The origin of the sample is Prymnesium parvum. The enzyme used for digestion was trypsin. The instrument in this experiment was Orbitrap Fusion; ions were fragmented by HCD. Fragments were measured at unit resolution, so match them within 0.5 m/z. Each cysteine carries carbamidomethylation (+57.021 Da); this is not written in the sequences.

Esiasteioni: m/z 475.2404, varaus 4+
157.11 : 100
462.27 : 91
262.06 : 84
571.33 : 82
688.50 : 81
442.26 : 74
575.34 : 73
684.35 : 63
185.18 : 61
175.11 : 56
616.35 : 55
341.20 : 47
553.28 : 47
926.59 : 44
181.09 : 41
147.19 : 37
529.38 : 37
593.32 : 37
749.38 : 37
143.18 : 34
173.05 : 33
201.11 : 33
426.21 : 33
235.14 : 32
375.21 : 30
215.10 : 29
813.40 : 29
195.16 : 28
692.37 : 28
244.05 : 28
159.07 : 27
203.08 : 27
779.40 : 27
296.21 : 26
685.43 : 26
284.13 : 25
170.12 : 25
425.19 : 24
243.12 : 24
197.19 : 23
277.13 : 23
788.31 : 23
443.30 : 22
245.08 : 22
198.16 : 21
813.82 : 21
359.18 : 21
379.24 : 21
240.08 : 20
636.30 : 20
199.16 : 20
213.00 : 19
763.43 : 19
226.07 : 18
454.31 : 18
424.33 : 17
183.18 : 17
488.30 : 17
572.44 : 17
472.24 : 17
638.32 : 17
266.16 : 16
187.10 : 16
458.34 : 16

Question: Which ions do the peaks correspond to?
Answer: 147.19 y1, 157.11 a2, 185.18 b2, 266.16 y2-H2O, 284.13 y2, 341.20 y3, 442.26 y4, 443.30 y4 iso1, 571.33 y5, 572.44 y5 iso1, 684.35 y6, 685.43 y6 iso1, 779.40 b14++, 813.40 y7, 813.82 y14++, 926.59 y8

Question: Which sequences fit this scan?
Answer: LASDNEDKVLEIETGHK - 99%

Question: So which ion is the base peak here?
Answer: m/z 157.11 is labelled a2, which refers to the first 2 residues (LA), charge 1+, minus CO.